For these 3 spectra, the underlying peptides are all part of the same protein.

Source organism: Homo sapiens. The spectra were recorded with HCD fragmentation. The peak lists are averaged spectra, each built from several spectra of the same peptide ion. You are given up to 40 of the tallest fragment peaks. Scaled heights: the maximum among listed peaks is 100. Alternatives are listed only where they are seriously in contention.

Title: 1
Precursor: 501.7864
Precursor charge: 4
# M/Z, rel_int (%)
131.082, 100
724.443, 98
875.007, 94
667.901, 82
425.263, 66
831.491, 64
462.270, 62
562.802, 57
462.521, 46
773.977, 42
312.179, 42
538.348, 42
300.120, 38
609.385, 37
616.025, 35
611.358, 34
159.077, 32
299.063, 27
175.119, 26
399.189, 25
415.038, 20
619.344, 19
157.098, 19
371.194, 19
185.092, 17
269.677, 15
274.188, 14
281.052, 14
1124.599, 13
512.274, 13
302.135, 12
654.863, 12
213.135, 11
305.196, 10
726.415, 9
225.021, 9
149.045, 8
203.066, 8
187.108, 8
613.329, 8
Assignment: SAPSDVILVRDEIALLHR
Estimated probability: 99%
Peak labels:
y1: 175.119
y2: 312.179
y3: 425.263
y3 2+: 213.135
y4: 538.348
y4 2+: 269.677
y5: 609.385
y5 2+: 305.196
y10 2+: 611.358
y11 2+: 667.901
y12 2+: 724.443
y13 2+: 773.977
y14 2+: 831.491
y15 2+: 875.007
y16 3+: 616.025
y16 4+: 462.270
b2: 159.077
a2: 131.082
internal PS-CO: 157.098
internal PS: 185.092
internal SD: 203.066
internal PSD: 300.120
internal SDV: 302.135
internal PSDV: 399.189
internal PSDVI: 512.274
y16 4+ M+1: 462.521

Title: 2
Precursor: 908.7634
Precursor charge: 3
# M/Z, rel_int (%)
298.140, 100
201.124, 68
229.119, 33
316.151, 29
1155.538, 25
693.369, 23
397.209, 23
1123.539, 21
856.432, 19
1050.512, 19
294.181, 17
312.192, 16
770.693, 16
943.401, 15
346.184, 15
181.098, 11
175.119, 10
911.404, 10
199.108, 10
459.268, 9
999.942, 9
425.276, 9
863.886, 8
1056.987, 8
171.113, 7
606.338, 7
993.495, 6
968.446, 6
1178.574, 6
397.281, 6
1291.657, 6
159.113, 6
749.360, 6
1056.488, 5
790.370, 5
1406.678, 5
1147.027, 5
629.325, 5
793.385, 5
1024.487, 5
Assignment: DISVPTLLC[+57.0215]M[+15.9949]GDDLQGHYSFLGNR
Estimated probability: 99%
Peak labels:
y1: 175.119
y3: 346.184
y4: 459.268
y5: 606.338
y6: 693.369
y7: 856.432
y8: 993.495
y9: 1050.512
y10: 1178.574
y11: 1291.657
y12: 1406.678
y16 2+: 943.401
y17 2+: 999.942
y18 2+: 1056.488
y20 2+: 1155.538
b2: 229.119
b3: 316.151
y16-CH4SO 2+: 911.404
y18-CH4SO 2+: 1024.487
y20-CH4SO 2+: 1123.539
y20-NH3 2+: 1147.027
b3-H2O: 298.140
b4-H2O: 397.209
a2: 201.124
internal LG: 171.113
internal PT-H2O: 181.098
internal PT: 199.108
internal PTL-H2O: 294.181
internal PTL: 312.192
internal PTLL: 425.276
y18 2+ M+1: 1056.987

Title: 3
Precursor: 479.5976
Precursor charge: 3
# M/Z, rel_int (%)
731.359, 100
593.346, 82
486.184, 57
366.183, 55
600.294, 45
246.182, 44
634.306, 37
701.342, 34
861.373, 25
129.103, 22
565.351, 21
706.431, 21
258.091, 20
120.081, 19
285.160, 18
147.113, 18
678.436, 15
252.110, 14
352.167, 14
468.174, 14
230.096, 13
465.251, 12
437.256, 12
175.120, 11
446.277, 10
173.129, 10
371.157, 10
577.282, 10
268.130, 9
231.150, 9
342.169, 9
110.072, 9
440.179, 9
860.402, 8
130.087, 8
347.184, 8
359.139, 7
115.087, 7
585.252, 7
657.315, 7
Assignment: KLFGFIPGSEDVK
Estimated probability: 99%
Peak labels:
y1: 147.113
y2: 246.182
y5: 577.282
y6: 634.306
y7: 731.359
y7 2+: 366.183
b4: 446.277
b5: 593.346
b6: 706.431
y1-H2O: 129.103
y1-NH3: 130.087
a5: 565.351
a6: 678.436
internal FGF: 352.167
internal PGSE: 371.157
internal LFGF: 465.251
internal PGSED: 486.184
internal PGSEDV: 585.252
imm. F: 120.081

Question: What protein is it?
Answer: Calcium homeostasis modulator protein 4 (CALHM4, Q5JW98).

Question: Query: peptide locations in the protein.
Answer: SAPSDVILVRDEIALLHR (165-182), KLFGFIPGSEDVK (250-262), DISVPTLLCMGDDLQGHYSFLGNR (274-297).

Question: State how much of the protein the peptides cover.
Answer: 18%, that is 55 of 314 residues.